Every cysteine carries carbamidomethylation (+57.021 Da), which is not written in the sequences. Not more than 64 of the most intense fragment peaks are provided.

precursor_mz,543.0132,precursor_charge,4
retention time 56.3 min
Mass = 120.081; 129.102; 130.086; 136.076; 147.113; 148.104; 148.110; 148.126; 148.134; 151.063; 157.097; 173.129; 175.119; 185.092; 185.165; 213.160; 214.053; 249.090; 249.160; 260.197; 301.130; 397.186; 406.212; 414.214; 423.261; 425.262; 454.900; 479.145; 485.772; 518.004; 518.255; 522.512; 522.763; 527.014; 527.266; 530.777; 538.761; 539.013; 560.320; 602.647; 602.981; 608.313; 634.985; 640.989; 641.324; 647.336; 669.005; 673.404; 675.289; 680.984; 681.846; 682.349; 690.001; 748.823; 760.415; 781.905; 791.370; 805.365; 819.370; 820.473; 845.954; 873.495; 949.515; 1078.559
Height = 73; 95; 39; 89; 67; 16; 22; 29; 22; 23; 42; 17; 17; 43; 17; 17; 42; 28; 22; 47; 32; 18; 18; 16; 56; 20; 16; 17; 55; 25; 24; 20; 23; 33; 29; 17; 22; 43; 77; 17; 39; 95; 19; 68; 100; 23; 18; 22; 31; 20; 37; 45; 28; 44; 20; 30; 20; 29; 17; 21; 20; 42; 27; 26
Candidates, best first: {"TM(ox)DDKTVFHEEFIHYLK": "firm"}
Modified residues: oxidation on M2
Calculated mass: 2168.0248 Da
Precursor error: -0.5 ppm
Matched intensity: 68%
Bonds covered: 15 of 16
Protein: Condensin complex subunit 3 (NCAPG, Q9BPX3)
Protein's organism: Homo sapiens
Neutral mass: 2168.024 Da
Stretches of unproven order: T6-V7
Fragment matches:
120.081	Imm-F
129.102	y1-H2O
130.086	y1-NH3
136.076	Imm-Y
147.113	y1
185.092	b2-CH4SO
249.090	b2
260.197	y2
301.130	internal HY
414.214	internal IHY
423.261	y3
454.900	y10(3+)
479.145	b4
527.014	precursor-CH4SO(4+)
527.266	internal EFIH
530.777	y8-H2O(2+)
538.761	precursor-NH3(4+)
539.013	precursor-NH3(4+)+i
560.320	y4
602.647	y14(3+)
608.313	y9(2+)
640.989	y15(3+)
641.324	y15(3+)+i
673.404	y5
675.289	b11(2+)
681.846	y10(2+)
682.349	y10(2+)+i
690.001	y16(3+)
748.823	b12(2+)
781.905	y12(2+)
805.365	b13(2+)
820.473	y6
845.954	y13(2+)
949.515	y7
1078.559	y8

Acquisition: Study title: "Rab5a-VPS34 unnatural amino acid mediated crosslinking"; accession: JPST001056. The sample was sourced from Homo sapiens. Recombinant Rab5a(Q79L, S84BrCO6K)-GTP incubated with VPS34 or complex II; crosslinked product excised from SDS-PAGE gel (~126 kDa), in-gel digested; LC-MS/MS on Orbitrap Fusion Lumos for crosslink identification. Conditions of this sample: material: SDS-PAGE gel band of crosslinked product (~126 kDa); treatment: crosslinking with Rab5a(Q79L)-GTP carrying BrCO6K at position 84; crosslinking partner: VPS34 complex II. Digestion protease: trypsin. Instrument of acquisition: Orbitrap Fusion Lumos.